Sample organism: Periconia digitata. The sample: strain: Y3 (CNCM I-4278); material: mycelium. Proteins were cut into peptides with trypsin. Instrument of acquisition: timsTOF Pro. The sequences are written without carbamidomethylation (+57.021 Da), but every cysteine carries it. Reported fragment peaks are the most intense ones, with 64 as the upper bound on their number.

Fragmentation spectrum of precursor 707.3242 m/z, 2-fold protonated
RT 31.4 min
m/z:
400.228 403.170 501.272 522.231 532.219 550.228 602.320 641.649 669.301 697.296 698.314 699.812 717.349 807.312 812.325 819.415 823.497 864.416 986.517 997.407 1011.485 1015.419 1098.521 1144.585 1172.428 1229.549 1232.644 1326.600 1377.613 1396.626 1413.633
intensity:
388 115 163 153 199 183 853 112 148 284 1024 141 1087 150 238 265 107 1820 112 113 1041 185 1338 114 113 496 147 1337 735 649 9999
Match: SPMSFFDTTPAGR [99%]
Mods: none
Error: -4.0 ppm
Bond coverage: 9 of 12
Protein: Multidrug resistance-associated protein 1 (PDIGIT_LOCUS6457, A0A9W4UDL6)
Fragment matches:
- 400.228: y4
- 403.170: b4
- 501.272: y5
- 522.231: a5
- 532.219: b5-18
- 550.228: b5
- 602.320: y6
- 669.301: a6
- 697.296: b6
- 698.314: precursor-18^2+
- 717.349: y7
- 812.325: b7
- 864.416: y8
- 1011.485: y9
- 1098.521: y10
- 1229.549: y11
- 1326.600: y12
- 1413.633: precursor